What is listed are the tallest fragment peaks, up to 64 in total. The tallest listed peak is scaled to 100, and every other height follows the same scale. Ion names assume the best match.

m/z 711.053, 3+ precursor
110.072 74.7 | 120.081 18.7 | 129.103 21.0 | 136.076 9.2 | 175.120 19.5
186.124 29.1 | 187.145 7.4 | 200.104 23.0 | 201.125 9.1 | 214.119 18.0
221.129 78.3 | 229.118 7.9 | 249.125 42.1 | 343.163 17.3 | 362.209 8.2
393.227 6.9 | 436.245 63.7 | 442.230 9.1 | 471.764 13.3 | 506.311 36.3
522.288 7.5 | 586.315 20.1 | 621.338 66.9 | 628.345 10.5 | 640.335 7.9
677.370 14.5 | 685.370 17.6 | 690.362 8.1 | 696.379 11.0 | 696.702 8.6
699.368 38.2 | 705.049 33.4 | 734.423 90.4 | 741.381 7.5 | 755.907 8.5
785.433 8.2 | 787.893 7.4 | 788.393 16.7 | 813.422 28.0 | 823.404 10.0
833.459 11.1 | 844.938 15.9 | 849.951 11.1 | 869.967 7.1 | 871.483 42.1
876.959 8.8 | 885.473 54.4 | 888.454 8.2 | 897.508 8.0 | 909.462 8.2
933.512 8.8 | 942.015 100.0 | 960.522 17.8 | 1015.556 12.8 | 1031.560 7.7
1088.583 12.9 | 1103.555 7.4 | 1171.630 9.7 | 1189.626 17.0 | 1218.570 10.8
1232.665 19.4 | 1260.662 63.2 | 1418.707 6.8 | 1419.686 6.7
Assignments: y17++ at 942.015 | y6 at 734.423 | a2 at 221.129 | immonium H at 110.072 | y5 at 621.338 | y7++ at 436.245 | b12 at 1260.662 | y16++ at 885.473 | y7 at 871.483 | b2 at 249.125 | b13++ at 699.368 | y4 at 506.311 | precursor-H2O+++ at 705.049 | b15++ at 813.422 | y11++ at 586.315 | y1 at 175.120 | a12 at 1232.665 | immonium F at 120.081 | b8 at 960.522 | b11 at 1189.626 | y18+++ at 677.370 | y8++ at 471.764 | b10 at 1088.583 | y18++ at 1015.556 | y15++ at 849.951 | y17+++ at 628.345 | y11 at 1171.630 | internal LD-CO at 201.125 | y16-NH3++ at 876.959 | b14++ at 755.907 | y14++ at 785.433 | b3 at 362.209 | b13-H2O++ at 690.362 | internal LD at 229.118 | b9 at 1031.560 | y9++ at 522.288 | b16++ at 869.967 | y3 at 393.227
Proposed peptides:
* TFLAERIEAGTAHLDLFAR (confidence 99%)
PTMs: none; Intensity explained: 78%; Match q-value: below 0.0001; Species: Nitratidesulfovibrio vulgaris; Observed mass: 2130.137 Da
Likely interfering peptide: NVEVIGVSIDSQFTHAAWR (3+), giving b2 at 214.119 | b3 at 343.163 | b4 at 442.230 | y5 at 640.335 | y6 at 741.381 | y7 at 888.454 | y10 at 1218.570

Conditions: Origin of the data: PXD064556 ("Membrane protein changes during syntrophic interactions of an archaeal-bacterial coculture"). The study's record names Nitratidesulfovibrio vulgaris str. Hildenborough and Methanococcus maripaludis S2. Digestion protease: trypsin. Instrument and fragmentation method: Orbitrap Exploris 480, HCD.